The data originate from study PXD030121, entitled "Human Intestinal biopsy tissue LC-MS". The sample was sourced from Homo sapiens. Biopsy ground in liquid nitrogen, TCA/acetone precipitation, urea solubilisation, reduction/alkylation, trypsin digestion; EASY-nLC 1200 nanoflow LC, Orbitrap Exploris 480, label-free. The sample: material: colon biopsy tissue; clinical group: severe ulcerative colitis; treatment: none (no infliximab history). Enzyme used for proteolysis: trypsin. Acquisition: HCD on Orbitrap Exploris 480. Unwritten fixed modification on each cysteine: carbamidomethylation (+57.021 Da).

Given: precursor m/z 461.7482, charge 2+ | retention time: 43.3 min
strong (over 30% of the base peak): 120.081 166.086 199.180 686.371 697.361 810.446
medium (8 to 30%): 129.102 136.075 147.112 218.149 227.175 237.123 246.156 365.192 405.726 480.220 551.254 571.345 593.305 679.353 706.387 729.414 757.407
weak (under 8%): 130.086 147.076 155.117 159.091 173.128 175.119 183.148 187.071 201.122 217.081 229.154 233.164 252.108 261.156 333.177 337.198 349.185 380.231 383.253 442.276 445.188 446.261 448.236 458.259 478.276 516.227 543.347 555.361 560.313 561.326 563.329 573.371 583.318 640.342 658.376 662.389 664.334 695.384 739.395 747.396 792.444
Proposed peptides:
1. KISELDAF [strong, 95%]
Modified residues: none; Mass error: +1.2 ppm; Intensity explained: 31%; Backbone bonds with an ion: 4 of 7; Precursor neutral mass: 921.482 Da; Cleavage: one end was not made by the enzyme; Residues whose order the peaks leave open: K1-E4
Peak labels:
y1 166.086
immonium F 120.081
b6 686.371
b7 757.407
y2 237.123
b5 571.345
a7 729.414
b4 458.259
a5 543.347
a6 658.376
b7-H2O 739.395